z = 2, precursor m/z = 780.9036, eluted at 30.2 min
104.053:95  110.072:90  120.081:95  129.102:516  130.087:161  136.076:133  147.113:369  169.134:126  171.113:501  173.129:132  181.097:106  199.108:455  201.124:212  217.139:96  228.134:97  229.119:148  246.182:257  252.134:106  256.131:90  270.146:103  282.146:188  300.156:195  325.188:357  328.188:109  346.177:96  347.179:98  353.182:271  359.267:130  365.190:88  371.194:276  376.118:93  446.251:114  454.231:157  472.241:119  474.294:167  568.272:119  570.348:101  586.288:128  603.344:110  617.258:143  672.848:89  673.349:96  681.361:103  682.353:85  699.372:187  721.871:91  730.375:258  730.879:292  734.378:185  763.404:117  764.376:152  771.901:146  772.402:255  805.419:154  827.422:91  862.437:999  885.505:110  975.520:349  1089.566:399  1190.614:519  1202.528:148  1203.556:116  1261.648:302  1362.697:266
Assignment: TPTATNLGAMEDIVK, probability 99%
Mods: none
Molecular formula: C66H113N17O24S
Theoretical neutral mass: 1559.7865 Da
Intensity explained: 79%
Protein's organism: Methanococcus maripaludis
Precursor neutral mass: 1559.793 Da
Residues the ladder does not order: M10-E11
Matched peaks: 104.05 (Imm-M), 129.10 (y1-H2O), 130.09 (y1-NH3), 147.11 (y1), 171.11 (a2), 181.10 (b2-H2O), 199.11 (b2), 201.12 (internal DI-CO), 228.13 (internal NL), 229.12 (internal DI), 246.18 (y2), 252.13 (internal PTA-H2O), 270.15 (internal PTA), 282.15 (b3-H2O), 300.16 (b3), 328.19 (internal DIV), 353.18 (b4-H2O), 359.27 (y3), 371.19 (b4), 376.12 (internal MED), 454.23 (b5-H2O), 472.24 (b5), 474.29 (y4), 568.27 (b6-H2O), 586.29 (b6), 672.85 (y13-H2O++), 673.35 (y13-H2O++ iso1), 681.36 (b7-H2O), 699.37 (b7), 721.87 (y14-NH3++), 730.38 (y14++), 730.88 (y14++ iso1), 734.38 (y6), 771.90 (parent-H2O++), 772.40 (parent-H2O++ iso1), 805.42 (y7), 827.42 (b9), 862.44 (y8), 975.52 (y9), 1089.57 (y10), 1190.61 (y11), 1261.65 (y12), 1362.70 (y13)

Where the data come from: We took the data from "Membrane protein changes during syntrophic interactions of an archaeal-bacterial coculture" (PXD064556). The study's record names Nitratidesulfovibrio vulgaris str. Hildenborough and Methanococcus maripaludis S2. Sample conditions: treatment: monoculture; material: whole cells; medium: CCMA medium, anaerobic, 37 °C; time: stationary phase. Proteins were digested with trypsin. Fragmentation was carried out by HCD, with Orbitrap Exploris 480 as the instrument.